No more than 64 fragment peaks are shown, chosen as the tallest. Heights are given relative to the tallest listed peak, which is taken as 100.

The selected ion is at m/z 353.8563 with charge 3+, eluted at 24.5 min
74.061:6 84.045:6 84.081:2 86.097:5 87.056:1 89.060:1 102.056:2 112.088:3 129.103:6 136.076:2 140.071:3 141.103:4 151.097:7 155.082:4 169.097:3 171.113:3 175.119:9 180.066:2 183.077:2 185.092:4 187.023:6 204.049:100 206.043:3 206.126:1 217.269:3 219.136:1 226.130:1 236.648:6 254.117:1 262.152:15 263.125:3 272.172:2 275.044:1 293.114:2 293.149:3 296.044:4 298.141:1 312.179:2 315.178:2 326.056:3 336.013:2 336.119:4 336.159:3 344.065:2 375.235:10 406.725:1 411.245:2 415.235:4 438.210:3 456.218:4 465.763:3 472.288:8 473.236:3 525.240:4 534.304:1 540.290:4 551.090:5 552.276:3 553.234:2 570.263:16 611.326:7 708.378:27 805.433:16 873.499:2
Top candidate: ETSRNPLSR
Chance of being right: 0.99
Molecular formula: C42H74N16O16
Precursor mass error: +0.2 ppm
Intensity explained: 27%
Cleavages seen: 6 of 8
Protein's organism: Homo sapiens
Neutral mass: 1058.547 Da
Stretches of unproven order: S3-N5
Fragment assignments: {"y1": 175.119, "y2": 262.152, "y3": 375.235, "y4": 472.288, "y4^2": 236.648, "y7^2": 415.235, "y8^2": 465.763, "y7-NH3^2": 406.725, "b4-H2O": 456.218, "b5-H2O": 570.263, "a1": 102.056, "immonium T": 74.061, "immonium E-H2O": 84.045, "immonium L/I": 86.097, "immonium N": 87.056, "immonium R-NH3": 112.088}

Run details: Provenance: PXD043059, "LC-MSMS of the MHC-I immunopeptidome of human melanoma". The material is from Homo sapiens. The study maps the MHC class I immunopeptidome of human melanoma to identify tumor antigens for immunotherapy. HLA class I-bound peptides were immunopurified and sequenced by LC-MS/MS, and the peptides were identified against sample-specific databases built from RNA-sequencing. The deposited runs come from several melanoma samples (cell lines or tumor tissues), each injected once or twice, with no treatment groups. Sample details: extract: MHC class I immunoprecipitated peptides. The experiment did not involve protease digestion of the sample. Acquisition was done on orbitrap.